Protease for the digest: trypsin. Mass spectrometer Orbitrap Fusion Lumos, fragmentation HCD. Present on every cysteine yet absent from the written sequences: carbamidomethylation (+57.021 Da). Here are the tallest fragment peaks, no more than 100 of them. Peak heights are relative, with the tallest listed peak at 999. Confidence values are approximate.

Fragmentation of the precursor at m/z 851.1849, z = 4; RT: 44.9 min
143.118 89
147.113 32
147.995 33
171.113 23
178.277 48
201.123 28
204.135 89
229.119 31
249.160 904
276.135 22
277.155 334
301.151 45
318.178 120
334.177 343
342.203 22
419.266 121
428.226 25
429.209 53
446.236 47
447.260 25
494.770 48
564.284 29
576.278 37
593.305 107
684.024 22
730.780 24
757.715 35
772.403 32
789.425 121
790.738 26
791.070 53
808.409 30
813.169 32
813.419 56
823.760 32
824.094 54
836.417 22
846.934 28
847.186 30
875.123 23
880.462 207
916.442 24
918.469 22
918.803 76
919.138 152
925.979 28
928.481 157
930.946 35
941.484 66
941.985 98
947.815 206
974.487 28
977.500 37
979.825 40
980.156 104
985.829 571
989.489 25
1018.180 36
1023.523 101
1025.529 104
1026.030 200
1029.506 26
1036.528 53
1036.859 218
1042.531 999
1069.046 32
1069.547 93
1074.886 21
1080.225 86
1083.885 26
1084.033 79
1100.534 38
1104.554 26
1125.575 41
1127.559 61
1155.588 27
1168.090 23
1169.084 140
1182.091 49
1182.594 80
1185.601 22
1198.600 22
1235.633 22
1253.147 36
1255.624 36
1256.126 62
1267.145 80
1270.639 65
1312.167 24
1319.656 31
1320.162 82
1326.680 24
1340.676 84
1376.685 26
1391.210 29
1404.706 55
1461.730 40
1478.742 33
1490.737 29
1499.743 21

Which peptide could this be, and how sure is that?
YLGINSDGLVVGRSDAIGPREQWEPVFQNGK
Probability: 0.99

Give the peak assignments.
[(147.113, "y1"), (204.135, "y2"), (318.178, "y3"), (446.236, "y4"), (593.305, "y5"), (789.425, "y7"), (918.469, "y8"), (1104.554, "y9"), (836.417, "y14²⁺"), (928.481, "y16²⁺"), (1029.506, "y18²⁺"), (757.715, "y20³⁺"), (1185.601, "y21²⁺"), (790.738, "y21³⁺"), (823.760, "y22³⁺"), (880.462, "y24³⁺"), (918.803, "y25³⁺"), (947.815, "y26³⁺"), (985.829, "y27³⁺"), (1023.523, "y28³⁺"), (1042.531, "y29³⁺"), (1080.225, "y30³⁺"), (277.155, "b2"), (334.177, "b3"), (447.260, "b4"), (1478.742, "b27²⁺"), (301.151, "y3-NH3"), (428.226, "y4-H2O"), (429.209, "y4-NH3"), (576.278, "y5-NH3"), (772.403, "y7-NH3"), (1499.743, "y12-H2O"), (1127.559, "y20-NH3²⁺"), (916.442, "b9-NH3"), (249.160, "a2"), (419.266, "a4"), (846.934, "prec-NH3⁴⁺"), (143.118, "internal LG-CO"), (171.113, "internal LG"), (276.135, "internal FQ"), (791.070, "y21³⁺ 13C"), (824.094, "y22³⁺ 13C"), (847.186, "prec-NH3⁴⁺ 13C"), (919.138, "y25³⁺ 13C")]

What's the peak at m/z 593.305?
m/z 593.305, ion y5, the last 5 residues (FQNGK), charge 1+.

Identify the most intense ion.
Ion: y29³⁺. m/z: 1042.531. Corresponds to the last 29 residues (GINSDGLVVGRSDAIGPREQWEPVFQNGK), charge 3+.

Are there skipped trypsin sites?
Yes; the enzyme missed 2, after R13 and R20.